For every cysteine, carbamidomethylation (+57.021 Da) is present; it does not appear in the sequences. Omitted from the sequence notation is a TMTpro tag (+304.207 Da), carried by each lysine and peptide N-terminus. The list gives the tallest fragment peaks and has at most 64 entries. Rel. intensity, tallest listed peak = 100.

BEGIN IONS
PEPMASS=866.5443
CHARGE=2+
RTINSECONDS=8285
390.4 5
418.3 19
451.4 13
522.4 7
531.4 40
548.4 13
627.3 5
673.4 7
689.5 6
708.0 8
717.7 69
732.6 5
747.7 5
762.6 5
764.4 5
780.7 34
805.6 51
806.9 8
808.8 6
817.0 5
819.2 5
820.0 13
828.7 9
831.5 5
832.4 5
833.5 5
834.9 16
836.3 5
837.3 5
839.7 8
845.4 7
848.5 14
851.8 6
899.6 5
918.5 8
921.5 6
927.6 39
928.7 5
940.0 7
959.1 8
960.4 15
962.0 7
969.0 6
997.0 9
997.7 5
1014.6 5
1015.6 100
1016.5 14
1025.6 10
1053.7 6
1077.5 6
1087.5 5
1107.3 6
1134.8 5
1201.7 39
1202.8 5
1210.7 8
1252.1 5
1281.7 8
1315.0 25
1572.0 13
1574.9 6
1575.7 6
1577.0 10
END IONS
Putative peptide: LLWPLPWAK (confidence 99%)
PTMs: only the fixed ones
Molecular formula: C75[13C]14H136N14[15N]4O16
Precursor error: +0.4 ppm
Matched intensity: 55%
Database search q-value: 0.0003
Measured neutral mass: 1731.074 Da
Residues the ladder does not order: P6-W7
Labelled peaks: 390.4 a(1)+, 418.3 b(1)+, 451.4 y(1)+, 522.4 y(2)+, 531.4 b(2)+, 689.5 a(3)+, 717.7 b(3)+, 805.6 y(4)+, 899.6 a(5)+, 918.5 y(5)+, 927.6 b(5)+, 928.7 b(5)+ M+1, 997.7 y(6)-H2O+, 1015.6 y(6)+, 1016.5 y(6)+ M+1, 1201.7 y(7)+, 1202.8 y(7)+ M+1, 1210.7 b(7)+, 1281.7 b(8)+

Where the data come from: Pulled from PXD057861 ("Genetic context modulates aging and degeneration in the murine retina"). Species of origin: Mus musculus. Enzyme used for proteolysis: trypsin. For these measurements the instrument was Orbitrap Eclipse and fragmentation was done by CID. MS2 resolution: low (0.5 m/z tolerance).